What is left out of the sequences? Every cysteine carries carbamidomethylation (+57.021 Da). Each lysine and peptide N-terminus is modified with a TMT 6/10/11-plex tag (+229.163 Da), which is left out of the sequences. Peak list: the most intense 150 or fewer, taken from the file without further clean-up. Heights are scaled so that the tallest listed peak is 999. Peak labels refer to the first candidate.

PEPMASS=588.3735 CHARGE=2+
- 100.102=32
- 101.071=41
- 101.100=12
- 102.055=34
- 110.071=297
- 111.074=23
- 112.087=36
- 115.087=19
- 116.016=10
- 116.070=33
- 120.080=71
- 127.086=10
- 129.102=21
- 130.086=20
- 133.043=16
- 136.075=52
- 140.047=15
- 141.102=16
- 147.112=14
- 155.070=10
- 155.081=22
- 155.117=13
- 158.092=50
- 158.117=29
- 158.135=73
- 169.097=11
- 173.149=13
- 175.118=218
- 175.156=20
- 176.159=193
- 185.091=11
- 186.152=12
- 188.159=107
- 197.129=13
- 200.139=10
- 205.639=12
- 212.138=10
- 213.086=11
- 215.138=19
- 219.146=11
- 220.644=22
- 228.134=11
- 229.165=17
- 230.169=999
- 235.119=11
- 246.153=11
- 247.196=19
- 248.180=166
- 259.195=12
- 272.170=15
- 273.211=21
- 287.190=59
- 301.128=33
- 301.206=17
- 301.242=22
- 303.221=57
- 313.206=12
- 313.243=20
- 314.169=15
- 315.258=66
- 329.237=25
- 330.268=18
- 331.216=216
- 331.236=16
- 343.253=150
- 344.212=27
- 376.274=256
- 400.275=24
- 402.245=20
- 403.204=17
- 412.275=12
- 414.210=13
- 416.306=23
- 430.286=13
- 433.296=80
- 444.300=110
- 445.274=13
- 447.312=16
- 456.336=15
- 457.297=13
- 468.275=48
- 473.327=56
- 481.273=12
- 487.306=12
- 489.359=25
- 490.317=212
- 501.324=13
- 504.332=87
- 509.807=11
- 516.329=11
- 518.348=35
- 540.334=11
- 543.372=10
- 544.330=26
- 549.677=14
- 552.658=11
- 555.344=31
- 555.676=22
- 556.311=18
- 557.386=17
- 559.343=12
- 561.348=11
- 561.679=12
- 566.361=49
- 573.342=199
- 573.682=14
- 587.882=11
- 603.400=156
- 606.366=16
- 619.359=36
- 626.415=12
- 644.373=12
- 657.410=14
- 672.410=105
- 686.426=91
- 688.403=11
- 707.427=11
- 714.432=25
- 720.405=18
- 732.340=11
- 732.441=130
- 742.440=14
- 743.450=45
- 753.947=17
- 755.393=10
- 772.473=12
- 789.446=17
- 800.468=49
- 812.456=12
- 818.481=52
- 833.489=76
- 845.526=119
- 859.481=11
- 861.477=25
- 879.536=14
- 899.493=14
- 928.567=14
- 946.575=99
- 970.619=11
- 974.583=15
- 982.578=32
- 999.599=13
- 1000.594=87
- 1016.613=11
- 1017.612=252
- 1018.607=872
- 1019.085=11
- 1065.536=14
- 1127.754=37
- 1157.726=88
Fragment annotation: 376.274 y1 +K, 433.296 y2 +G, 490.317 y3 +G, 603.400 y4 +L, 732.441 y5 +E, 845.526 y6 +L, 331.216 b1 +T, 444.300 b2 +L, 573.342 b3 +E, 686.426 b4 +L, 743.450 b5 +G, 800.468 b6 +G, 714.432 y5-H2O, 303.221 a1, 416.306 a2, 772.473 a6, 228.134 int LGG, 102.055 Imm-E, 230.169 whole tag
Sequence: TLELGGK (0.99)
Mods: only the fixed ones; Calculated mass: 1174.7327 Da; Error: -0.2 ppm; Bond coverage: 6 of 6; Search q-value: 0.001; Observed mass: 1174.732 Da; Residues whose order the peaks leave open: none

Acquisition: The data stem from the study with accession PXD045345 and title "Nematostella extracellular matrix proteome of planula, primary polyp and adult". Taxonomy: Nematostella vectensis. Conditions of this sample: material: decellularized mesoglea (extracellular matrix). The proteins had been digested by trypsin. Measured on Q Exactive.